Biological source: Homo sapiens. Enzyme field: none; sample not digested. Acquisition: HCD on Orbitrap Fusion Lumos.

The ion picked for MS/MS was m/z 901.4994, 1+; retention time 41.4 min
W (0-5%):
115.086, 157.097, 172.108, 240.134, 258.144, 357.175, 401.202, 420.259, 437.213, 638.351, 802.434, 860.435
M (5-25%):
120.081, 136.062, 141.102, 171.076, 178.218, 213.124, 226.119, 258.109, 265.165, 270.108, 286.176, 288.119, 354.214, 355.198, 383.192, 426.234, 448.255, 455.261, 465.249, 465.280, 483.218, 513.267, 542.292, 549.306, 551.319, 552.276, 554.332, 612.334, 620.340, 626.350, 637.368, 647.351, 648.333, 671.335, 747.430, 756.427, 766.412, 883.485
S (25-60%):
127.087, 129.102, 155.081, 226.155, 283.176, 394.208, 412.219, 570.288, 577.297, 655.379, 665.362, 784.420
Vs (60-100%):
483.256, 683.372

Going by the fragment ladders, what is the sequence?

Precursor (1+) at m/z 901.4994: neutral mass 900.492 Da.

b ions read from the N-terminal end; the starting point is a proton (1.007):
b2 155.081: +154.074 = a gap, perhaps G + P
b3 283.176: +128.095 = K
b4 412.219: +129.043 = E
b5 483.256: +71.037 = A
b6 570.288: +87.032 = S
b7 683.372: +113.084 = L/I
b8 784.420: +101.048 = T
From the final b ion to the full peptide (MH+, water subtracted): 99.07 = V

Sequence with mass gaps: <gap 154.074>KEASLTV. Each L may be isoleucine.

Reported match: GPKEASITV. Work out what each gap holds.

Gap 154.074 -> GP (154.074)
Peptide mass: 900.492 Da (calculated).

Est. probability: 99%
Explained peaks: a2 = 127.087 | b2 = 155.081 | int(PK) = 226.155 | int(KE-H2O) = 240.134 | int(KE) = 258.144 | int(EAS-H2O) = 270.108 | b3 = 283.176 | int(EAS) = 288.119 | int(PKE) = 355.198 | b4-H2O = 394.208 | int(EASI) = 401.202 | b4 = 412.219 | int(PKEA) = 426.234 | a5 = 455.261 | b5-H2O = 465.249 | b5 = 483.256 | int(PKEAS) = 513.267 | a6 = 542.292 | b6-H2O = 552.276 | b6 = 570.288 | int(PKEASI) = 626.350 | a7 = 655.379 | b7-H2O = 665.362 | b7 = 683.372 | y7 = 747.430 | a8 = 756.427 | b8-H2O = 766.412 | b8 = 784.420 | p-H2O = 883.485